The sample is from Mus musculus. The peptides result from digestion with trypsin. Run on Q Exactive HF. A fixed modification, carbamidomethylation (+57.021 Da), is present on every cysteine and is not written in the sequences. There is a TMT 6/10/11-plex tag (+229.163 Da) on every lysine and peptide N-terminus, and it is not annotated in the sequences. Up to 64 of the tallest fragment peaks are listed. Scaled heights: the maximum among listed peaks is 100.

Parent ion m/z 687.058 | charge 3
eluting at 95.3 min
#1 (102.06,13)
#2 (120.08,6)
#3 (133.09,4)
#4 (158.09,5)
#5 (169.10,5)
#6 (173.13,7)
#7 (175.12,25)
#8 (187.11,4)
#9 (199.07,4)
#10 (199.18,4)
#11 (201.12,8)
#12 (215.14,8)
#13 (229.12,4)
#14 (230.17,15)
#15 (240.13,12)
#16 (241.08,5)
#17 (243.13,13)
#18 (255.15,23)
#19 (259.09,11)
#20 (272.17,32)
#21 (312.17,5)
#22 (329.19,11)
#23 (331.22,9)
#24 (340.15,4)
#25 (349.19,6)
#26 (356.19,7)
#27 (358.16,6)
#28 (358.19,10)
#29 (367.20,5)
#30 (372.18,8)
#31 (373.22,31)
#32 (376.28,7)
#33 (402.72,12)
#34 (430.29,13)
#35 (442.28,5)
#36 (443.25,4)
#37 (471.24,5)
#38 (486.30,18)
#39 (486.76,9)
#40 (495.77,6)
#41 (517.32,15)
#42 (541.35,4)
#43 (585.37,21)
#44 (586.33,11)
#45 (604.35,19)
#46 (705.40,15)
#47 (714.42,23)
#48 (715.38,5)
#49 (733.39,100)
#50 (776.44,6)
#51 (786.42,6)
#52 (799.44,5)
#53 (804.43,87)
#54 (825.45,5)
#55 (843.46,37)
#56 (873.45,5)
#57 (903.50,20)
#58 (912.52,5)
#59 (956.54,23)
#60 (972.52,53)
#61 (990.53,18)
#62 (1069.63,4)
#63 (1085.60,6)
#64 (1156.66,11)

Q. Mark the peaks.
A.
y1 175.12
y2 272.17
y3 373.22
y4 486.30
y5 585.37
y6 714.42
y7 843.46
y8 956.54
y9 1069.63
y10 1156.66
b1 331.22
b2 430.29
b3 517.32
b4 604.35
b5 733.39
b6 804.43
b7 903.50
b8 990.53
y1-NH3 158.09
y2-NH3 255.15
y3-NH3 356.19
y7-H2O 825.45
b5-H2O 715.38
b6-H2O 786.42
b8-H2O 972.52
b9-H2O 1085.60
a5 705.40
a6 776.44
int(VS-H2O) 169.10
int(SL-CO) 173.13
int(VS) 187.11
int(SL) 201.12
int(IT) 215.14
int(EV) 229.12
int(EE-H2O) 241.08
int(LE) 243.13
int(EE) 259.09
int(EEV-H2O) 340.15
int(EEV) 358.16
int(LEE) 372.18
int(SLLE) 443.25
int(LEEV) 471.24
immonium E 102.06
intact tag 230.17

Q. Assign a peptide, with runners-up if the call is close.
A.
  TVSSEAVSLLEEVITPR (firm, 99%)

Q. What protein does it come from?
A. RNA cytidine acetyltransferase (Nat10, Q8K224), residues 672 to 688.

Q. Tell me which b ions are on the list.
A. b1, b2, b3, b4, b5, b6, b7 and b8.

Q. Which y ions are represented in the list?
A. y1, y2, y3, y4, y5, y6, y7, y8, y9 and y10.

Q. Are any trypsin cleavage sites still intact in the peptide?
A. None present.